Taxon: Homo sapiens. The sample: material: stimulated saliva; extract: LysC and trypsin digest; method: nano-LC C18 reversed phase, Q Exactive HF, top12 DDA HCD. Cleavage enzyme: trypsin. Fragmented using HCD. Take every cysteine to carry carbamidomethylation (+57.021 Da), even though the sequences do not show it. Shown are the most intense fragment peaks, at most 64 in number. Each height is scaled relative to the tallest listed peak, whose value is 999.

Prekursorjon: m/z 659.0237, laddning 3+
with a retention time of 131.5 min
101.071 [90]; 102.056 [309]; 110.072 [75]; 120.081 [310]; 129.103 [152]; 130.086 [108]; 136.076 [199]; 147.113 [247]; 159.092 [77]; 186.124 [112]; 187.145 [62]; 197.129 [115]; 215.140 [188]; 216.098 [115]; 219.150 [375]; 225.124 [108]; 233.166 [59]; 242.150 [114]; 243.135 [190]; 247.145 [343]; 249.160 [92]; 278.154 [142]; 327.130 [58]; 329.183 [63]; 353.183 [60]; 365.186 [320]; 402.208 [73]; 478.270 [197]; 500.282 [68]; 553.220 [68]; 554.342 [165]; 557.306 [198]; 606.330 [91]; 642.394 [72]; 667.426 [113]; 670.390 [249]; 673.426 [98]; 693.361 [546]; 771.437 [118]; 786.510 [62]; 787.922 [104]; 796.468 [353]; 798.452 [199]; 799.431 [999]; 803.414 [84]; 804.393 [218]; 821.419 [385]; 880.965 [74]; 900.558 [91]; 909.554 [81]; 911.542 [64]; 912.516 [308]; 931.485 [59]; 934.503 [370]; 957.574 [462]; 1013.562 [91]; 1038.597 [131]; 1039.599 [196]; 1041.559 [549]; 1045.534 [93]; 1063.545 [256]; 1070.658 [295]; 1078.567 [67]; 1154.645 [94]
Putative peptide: RTLQ(+0.98)GLEIELQSQLSMK, probability 99%
PTMs: deamidation on Q4; Molecular formula: C84H147N23O29S; Theoretical neutral mass: 1974.0456 Da; Precursor mass error: +1.9 ppm; Bonds covered: 14 of 16; Observed mass: 1974.049 Da; Order not shown by the fragments: R1-L3
Assigned peaks:
  147.113 y1
  278.154 y2
  365.186 y3
  478.270 y4
  606.330 y5
  693.361 y6
  821.419 y7
  934.503 y8
  1063.545 y9
  186.124 b3(2+)
  500.282 b4
  557.306 b5
  670.390 b6
  799.431 b7
  912.516 b8
  1041.559 b9
  1154.645 b10
  129.103 y1-H2O
  130.086 y1-NH3
  803.414 y7-H2O
  804.393 y7-NH3
  402.208 y7-H2O(2+)
  1045.534 y9-H2O
  642.394 a6
  771.437 a7
  1013.562 a9
  187.145 TL-CO internal
  197.129 TL-H2O internal
  215.140 TL internal
  216.098 QS internal
  242.150 LQ internal
  243.135 LQ(+0.98) internal
  329.183 LQS internal
  101.071 Q immonium
  102.056 E immonium